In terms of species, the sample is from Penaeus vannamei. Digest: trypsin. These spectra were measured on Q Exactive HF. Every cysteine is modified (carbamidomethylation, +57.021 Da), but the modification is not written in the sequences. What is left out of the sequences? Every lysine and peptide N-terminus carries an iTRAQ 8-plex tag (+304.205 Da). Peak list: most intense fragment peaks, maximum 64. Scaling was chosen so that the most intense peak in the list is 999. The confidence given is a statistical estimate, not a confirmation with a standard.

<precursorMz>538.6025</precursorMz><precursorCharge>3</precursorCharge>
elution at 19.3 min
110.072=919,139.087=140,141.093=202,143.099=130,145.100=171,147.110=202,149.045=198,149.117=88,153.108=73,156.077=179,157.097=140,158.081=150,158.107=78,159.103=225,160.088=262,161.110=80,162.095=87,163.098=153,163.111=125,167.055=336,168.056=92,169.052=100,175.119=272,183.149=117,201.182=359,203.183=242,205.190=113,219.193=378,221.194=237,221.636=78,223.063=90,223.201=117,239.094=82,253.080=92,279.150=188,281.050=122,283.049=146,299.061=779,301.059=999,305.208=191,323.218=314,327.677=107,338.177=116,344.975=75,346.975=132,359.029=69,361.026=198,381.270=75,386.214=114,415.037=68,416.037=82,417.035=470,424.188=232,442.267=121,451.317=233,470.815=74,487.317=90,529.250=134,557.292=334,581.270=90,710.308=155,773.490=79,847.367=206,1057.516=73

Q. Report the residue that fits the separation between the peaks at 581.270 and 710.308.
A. The gap is 129.038, which matches glutamate (E), residue mass 129.043.

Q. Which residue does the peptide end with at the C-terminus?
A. Arginine (R)

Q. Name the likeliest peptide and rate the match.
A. HDPLHENEYR (confidence 0.99)

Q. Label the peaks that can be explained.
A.
110.07	Imm-H
557.29	b2
175.12	y1
424.19	y6^2
847.37	y6
305.21	intact tag
279.15	b2^2
710.31	y5
529.25	y8^2
442.27	b1
338.18	y2
327.68	b3^2
581.27	y4
221.64	b1^2
1057.52	y8